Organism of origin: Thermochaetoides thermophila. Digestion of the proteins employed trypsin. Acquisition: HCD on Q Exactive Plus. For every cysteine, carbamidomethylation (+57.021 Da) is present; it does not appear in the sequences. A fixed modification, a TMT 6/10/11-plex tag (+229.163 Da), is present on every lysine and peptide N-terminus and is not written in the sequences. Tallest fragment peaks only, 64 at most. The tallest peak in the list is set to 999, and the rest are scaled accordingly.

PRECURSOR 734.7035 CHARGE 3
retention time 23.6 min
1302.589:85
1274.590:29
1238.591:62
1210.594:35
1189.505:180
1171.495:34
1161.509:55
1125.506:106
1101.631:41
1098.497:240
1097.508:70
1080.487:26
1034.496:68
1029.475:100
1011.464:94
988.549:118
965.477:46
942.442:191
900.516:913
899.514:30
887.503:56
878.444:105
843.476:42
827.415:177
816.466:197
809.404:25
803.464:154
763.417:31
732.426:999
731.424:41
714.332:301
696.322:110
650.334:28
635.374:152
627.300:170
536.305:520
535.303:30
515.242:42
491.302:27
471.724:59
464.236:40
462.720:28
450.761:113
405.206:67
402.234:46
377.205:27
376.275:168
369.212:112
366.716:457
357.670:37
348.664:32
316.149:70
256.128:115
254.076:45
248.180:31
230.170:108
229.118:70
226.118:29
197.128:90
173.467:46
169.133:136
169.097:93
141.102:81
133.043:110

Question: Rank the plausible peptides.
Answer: M[+15.9949]SYSLDSCLPAPVCK
Confidence in the match: very strong, 99%

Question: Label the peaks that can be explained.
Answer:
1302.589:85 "b9"
1274.590:29 "a9"
1238.591:62 "b9-CH4SO"
1210.594:35 "n/a"
1189.505:180 "b8"
1171.495:34 "b8-H2O"
1161.509:55 "a8"
1125.506:106 "b8-CH4SO"
1101.631:41 "n/a"
1098.497:240 "n/a"
1097.508:70 "n/a"
1080.487:26 "n/a"
1034.496:68 "n/a"
1029.475:100 "b7"
1011.464:94 "b7-H2O"
988.549:118 "n/a"
965.477:46 "b7-CH4SO"
942.442:191 "b6"
900.516:913 "y6"
899.514:30 "n/a"
887.503:56 "n/a"
878.444:105 "b6-CH4SO"
843.476:42 "n/a"
827.415:177 "b5"
816.466:197 "n/a"
809.404:25 "b5-H2O"
803.464:154 "y5"
763.417:31 "b5-CH4SO"
732.426:999 "y4"
731.424:41 "n/a"
714.332:301 "b4"
696.322:110 "b4-H2O"
650.334:28 "b4-CH4SO"
635.374:152 "y3"
627.300:170 "b3"
536.305:520 "y2"
535.303:30 "n/a"
515.242:42 "n/a"
491.302:27 "n/a"
471.724:59 "n/a"
464.236:40 "b2"
462.720:28 "n/a"
450.761:113 "y6²⁺"
405.206:67 "n/a"
402.234:46 "y5²⁺"
377.205:27 "b1"
376.275:168 "y1"
369.212:112 "n/a"
366.716:457 "y4²⁺"
357.670:37 "n/a"
348.664:32 "n/a"
316.149:70 "internal SLD"
256.128:115 "n/a"
254.076:45 "n/a"
248.180:31 "n/a"
230.170:108 "whole tag"
229.118:70 "internal LD"
226.118:29 "n/a"
197.128:90 "internal PV"
173.467:46 "n/a"
169.133:136 "internal PV-CO"
169.097:93 "internal PA"
141.102:81 "internal PA-CO"
133.043:110 "imm. C(cam)"